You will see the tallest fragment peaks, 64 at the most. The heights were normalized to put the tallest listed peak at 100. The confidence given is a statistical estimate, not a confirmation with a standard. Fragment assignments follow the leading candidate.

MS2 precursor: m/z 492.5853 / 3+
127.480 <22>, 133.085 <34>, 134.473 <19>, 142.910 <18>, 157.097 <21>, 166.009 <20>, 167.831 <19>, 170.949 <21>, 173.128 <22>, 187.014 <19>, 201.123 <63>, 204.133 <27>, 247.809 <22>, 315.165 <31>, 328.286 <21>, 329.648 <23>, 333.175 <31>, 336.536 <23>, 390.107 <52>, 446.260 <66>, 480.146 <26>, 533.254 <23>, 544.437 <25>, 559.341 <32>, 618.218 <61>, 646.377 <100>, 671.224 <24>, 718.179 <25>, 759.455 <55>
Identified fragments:
mz,ion
201.123,a(2)
204.133,y(1)
315.165,y(2)-H2O
333.175,y(2)
390.107,C[Carbamidomethyl]ND internal
446.260,y(3)
559.341,y(4)
618.218,b(5)
646.377,y(5)
759.455,y(6)
Peptide: DIC[Carbamidomethyl]NDVLSLLEK[Carbamidomethyl] (prob. 0.70); or DIC[Carbamidomethyl]NDVLSLLE[Carbamidomethyl]K (prob. 0.05)
Measured neutral mass: 1474.734 Da

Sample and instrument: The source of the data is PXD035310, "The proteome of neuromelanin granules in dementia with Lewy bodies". Sample origin: Homo sapiens. Digested with trypsin. Fragmentation by HCD; spectra measured on Orbitrap Fusion Lumos.